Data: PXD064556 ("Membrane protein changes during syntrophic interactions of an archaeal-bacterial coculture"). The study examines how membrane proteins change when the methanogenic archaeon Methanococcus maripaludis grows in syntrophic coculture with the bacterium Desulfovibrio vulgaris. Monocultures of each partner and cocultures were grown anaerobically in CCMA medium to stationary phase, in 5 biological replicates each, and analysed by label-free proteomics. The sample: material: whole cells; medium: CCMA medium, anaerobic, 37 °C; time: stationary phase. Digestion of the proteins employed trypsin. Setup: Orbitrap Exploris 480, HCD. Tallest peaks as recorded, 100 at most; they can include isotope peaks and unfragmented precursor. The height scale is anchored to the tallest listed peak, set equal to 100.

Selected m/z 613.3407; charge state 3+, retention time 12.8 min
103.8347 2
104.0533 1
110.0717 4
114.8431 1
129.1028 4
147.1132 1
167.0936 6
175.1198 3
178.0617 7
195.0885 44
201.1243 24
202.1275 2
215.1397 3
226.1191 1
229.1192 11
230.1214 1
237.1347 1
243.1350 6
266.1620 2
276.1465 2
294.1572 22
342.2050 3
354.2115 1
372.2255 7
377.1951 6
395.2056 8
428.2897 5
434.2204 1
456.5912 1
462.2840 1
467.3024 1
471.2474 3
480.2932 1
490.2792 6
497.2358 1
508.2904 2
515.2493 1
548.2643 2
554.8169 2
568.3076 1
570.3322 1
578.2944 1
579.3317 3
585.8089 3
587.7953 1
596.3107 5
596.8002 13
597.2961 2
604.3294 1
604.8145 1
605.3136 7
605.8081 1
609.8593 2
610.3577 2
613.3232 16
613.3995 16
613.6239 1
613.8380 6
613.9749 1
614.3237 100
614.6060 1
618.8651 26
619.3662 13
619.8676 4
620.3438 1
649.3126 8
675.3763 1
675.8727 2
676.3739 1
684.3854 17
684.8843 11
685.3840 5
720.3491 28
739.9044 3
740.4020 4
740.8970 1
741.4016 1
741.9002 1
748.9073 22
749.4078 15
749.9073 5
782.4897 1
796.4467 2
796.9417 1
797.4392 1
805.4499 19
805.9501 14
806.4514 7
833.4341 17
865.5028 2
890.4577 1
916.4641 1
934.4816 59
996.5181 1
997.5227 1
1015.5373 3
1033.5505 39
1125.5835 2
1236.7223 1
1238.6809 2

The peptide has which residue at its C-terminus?
Residue: lysine (K).

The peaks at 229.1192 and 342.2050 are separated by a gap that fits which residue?
A difference of 113.0858 is observed; it matches leucine or isoleucine (L/I), residue mass 113.0841.

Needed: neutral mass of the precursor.
1837.000 Da, obtained as 3 × (m/z − 1.00728).

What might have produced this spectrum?
1. DIIEMPSNRPGKKPQK: 99%

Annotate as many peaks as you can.
Imm-M	104.0533
y1-H2O	129.1028
y1	147.1132
a2	201.1243
a2 isotope	202.1275
b2	229.1192
b2 isotope	230.1214
b3	342.2050
y3	372.2255
b4	471.2474
b11-H2O++	596.8002
b11-H2O++ isotope	597.2961
y11-H2O++	609.8593
y11-H2O++ isotope	610.3577
y11++	618.8651
y11++ isotope	619.3662
y11++ 2nd isotope	619.8676
y12-H2O++	675.3763
y12-NH3++	675.8727
y12-NH3++ isotope	676.3739
y12++	684.3854
y12++ isotope	684.8843
y12++ 2nd isotope	685.3840
y13-H2O++	739.9044
y13-H2O++ isotope	740.4020
y13-H2O++ 2nd isotope	740.8970
y13-H2O++ 3rd isotope	741.4016
y13++	748.9073
y13++ isotope	749.4078
y13++ 2nd isotope	749.9073
y7	782.4897
y14-H2O++	796.4467
y14-H2O++ isotope	796.9417
y14-H2O++ 2nd isotope	797.4392
y14++	805.4499
y14++ isotope	805.9501
y14++ 2nd isotope	806.4514
y11	1236.7223

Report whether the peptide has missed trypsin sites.
Missed sites: 1, after K12.

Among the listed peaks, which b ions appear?
b2, b3 and b4.

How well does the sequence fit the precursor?
Referenced to the computed m/z of 613.3366, the error is +6.7 ppm.

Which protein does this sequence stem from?
Uncharacterized protein (DVU_1005, Q72DC4, Nitratidesulfovibrio vulgaris), residues 6 to 21.